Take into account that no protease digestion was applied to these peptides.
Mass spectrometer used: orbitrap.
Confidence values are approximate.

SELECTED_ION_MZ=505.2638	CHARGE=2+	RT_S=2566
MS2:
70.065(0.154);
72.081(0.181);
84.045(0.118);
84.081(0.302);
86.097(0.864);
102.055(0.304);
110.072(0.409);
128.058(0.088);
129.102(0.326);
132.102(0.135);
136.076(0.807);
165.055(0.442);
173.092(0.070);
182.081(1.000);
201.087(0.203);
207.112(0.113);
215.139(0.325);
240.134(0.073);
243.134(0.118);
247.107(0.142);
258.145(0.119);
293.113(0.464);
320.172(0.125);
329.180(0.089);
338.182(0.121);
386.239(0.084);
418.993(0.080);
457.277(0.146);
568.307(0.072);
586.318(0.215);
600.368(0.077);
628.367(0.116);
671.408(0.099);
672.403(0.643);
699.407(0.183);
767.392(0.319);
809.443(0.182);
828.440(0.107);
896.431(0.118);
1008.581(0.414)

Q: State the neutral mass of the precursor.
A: 1008.513 Da, which is the difference m/z − 1.00728 multiplied by 2.

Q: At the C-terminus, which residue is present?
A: Y (tyrosine).

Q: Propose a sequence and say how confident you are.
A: LEKTGVAEY
Confidence: secure, 99%

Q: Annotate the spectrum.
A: 72.081 = imm. V, 84.045 = imm. E-H2O, 84.081 = imm. K-NH3, 86.097 = imm. L/I, 102.055 = imm. E, 136.076 = imm. Y, 173.092 = AE-CO internal, 182.081 = y1, 201.087 = AE internal, 215.139 = a2, 240.134 = EK-H2O internal, 243.134 = b2, 258.145 = EK internal, 293.113 = y2-H2O, 329.180 = TGVA internal, 386.239 = KTGV internal, 600.368 = a6, 628.367 = b6, 671.408 = a7, 699.407 = b7, 767.392 = y7, 828.440 = b8, 896.431 = y8